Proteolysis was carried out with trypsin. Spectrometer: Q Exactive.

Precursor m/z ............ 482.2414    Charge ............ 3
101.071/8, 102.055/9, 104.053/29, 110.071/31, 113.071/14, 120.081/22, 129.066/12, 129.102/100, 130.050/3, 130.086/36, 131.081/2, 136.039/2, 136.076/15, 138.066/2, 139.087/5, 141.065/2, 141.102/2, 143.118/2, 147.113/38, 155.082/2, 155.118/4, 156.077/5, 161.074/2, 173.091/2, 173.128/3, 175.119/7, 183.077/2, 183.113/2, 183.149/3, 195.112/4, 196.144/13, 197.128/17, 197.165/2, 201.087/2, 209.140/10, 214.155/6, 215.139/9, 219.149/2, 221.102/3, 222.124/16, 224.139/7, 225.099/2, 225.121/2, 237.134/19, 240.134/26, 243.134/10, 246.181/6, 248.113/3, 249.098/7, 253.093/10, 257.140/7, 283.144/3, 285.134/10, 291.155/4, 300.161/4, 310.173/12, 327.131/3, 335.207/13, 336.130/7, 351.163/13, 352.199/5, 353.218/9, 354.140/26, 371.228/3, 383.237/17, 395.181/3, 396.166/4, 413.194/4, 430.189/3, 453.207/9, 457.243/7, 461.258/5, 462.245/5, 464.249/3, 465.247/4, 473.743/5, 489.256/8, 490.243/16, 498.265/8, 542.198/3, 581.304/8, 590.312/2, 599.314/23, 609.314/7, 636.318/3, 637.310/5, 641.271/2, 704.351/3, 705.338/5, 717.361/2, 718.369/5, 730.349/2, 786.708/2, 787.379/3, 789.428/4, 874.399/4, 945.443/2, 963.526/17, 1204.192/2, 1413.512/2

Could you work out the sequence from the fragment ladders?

Precursor m/z 482.2414, charge 3+, neutral mass 1443.702 Da.

y series (read from the C-terminus; start 19.018, water plus a proton):
y1 147.113: +128.095 = K
y2 246.181: +99.068 = V
y3 383.237: +137.056 = H
y4 498.265: +115.028 = D
y5 599.314: +101.049 = T
y6 730.349: +131.035 = M
y7 787.379: +57.030 = G
y8 874.399: +87.020 = S
y9 945.443: +71.044 = A
MH+ minus the last y ion: 499.27 = residues not identified by this step

Combined: [gap 499.27]ASGMTDHVK. These steps give only the mass of each gap.

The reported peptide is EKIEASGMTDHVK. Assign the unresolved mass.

Gap 499.27 -> EKIE (499.264)
Whole peptide: calculated 1443.703 Da, measured 1443.702.

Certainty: 99%
Marked peaks: {"y1-H2O+": 129.102, "y1+": 147.113, "y1-NH3+": 130.086, "imm. H": 110.071, "imm. M": 104.053, "int. TDH": 354.140, "b2-H2O+": 240.134, "y5+": 599.314, "y3+": 383.237, "int. TDHV": 453.207, "b3-H2O+": 353.218, "a1+": 102.055, "y5-H2O+": 581.304, "y4+": 498.265, "int. TDH-H2O": 336.130, "y2+": 246.181, "y5-H2O++": 291.155, "y8+": 874.399, "y5++": 300.161, "y7+": 787.379, "b3+": 371.228, "y9+": 945.443, "y6+": 730.349}